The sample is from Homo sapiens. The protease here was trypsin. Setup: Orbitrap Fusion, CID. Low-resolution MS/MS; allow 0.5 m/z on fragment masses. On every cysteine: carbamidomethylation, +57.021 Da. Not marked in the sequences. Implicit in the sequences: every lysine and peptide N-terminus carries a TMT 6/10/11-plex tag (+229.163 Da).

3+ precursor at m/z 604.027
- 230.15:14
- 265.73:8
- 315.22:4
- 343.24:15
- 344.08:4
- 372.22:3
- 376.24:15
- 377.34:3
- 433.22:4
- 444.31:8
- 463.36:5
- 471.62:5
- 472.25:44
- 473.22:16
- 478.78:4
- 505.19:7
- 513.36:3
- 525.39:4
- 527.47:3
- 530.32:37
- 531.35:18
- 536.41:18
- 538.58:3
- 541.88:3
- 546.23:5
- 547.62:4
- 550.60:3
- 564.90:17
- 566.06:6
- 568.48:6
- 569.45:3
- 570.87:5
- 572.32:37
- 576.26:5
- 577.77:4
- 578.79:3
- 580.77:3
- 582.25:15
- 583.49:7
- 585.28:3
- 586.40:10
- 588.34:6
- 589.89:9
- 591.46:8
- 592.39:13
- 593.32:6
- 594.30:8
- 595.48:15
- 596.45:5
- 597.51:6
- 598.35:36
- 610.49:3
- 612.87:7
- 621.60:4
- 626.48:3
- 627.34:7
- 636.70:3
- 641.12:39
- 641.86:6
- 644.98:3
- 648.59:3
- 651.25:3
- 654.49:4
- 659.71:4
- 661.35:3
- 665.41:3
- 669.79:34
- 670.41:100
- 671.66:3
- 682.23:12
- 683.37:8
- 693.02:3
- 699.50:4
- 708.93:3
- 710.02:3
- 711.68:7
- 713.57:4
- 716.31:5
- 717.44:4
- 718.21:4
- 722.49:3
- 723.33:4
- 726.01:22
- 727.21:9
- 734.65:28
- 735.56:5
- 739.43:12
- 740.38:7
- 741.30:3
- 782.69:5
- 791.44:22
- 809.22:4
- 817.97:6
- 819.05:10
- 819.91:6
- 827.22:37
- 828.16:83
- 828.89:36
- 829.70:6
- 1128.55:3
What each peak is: {"376.24": "y(1)", "433.22": "y(2)", "530.32": "y(3)", "536.41": "y(9)^2", "1128.55": "y(10)", "564.90": "y(10)^2", "669.79": "y(12)^2", "734.65": "y(13)^2", "343.24": "b(1)", "472.25": "b(2)", "739.43": "b(5)", "641.12": "b(11)^2", "315.22": "a(1)", "444.31": "a(2)", "598.35": "prec-H2O^3", "377.34": "y(1)+i", "473.22": "b(2)+i", "531.35": "y(3)+i", "740.38": "b(5)+i"}
Ranked matches:
#1 LEPLGPGSSGRPGK, probability 0.99
Modified residues: only the fixed ones
Molecular formula: C74[13C]8H138N20[15N]2O23
Explained intensity: 33%
Taxon: Homo sapiens
Stretches of unproven order: P3-L4, P6-R11